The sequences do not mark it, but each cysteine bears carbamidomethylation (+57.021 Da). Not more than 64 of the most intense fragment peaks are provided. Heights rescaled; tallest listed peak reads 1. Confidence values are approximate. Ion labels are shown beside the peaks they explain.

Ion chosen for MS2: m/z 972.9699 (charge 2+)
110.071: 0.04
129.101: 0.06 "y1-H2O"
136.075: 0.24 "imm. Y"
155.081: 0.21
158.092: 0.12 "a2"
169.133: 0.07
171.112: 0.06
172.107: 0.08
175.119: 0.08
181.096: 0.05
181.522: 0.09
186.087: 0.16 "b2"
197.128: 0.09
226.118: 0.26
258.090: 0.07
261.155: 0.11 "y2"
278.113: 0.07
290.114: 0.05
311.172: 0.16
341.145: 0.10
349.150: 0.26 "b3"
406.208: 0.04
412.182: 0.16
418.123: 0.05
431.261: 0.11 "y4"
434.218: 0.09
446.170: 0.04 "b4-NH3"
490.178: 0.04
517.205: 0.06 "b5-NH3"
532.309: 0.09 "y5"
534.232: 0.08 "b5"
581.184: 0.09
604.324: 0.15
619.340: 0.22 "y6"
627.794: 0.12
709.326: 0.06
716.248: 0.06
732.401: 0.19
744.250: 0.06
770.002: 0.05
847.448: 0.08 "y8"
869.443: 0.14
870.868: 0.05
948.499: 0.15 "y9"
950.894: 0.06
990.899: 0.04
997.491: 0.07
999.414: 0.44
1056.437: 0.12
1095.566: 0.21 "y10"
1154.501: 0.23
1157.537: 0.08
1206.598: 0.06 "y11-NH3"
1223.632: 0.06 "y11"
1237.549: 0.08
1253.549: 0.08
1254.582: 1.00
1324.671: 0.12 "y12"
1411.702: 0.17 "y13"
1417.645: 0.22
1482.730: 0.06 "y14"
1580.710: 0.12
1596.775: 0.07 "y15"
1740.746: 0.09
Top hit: NAYNASTQFTDISTGINK, near certain
Elemental formula: C83H129N23O31
Calculated mass: 1943.9225 Da
Precursor error: +1.4 ppm
Bond coverage: 13 of 17
Protein match: Poly [ADP-ribose] polymerase (TGME49_270840, S8GIX6)
Residues: 470-487
Observed mass: 1943.925 Da
Order not shown by the fragments: N1-A2, D11-I12, G15-I16, N17-K18

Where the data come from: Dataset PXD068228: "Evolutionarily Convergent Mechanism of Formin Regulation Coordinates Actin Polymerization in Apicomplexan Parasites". The sample derives from Toxoplasma gondii ME49. Conditions of this sample: strain: ME49; extract: in-gel tryptic digest. For digestion, trypsin was used. Run on Orbitrap Eclipse.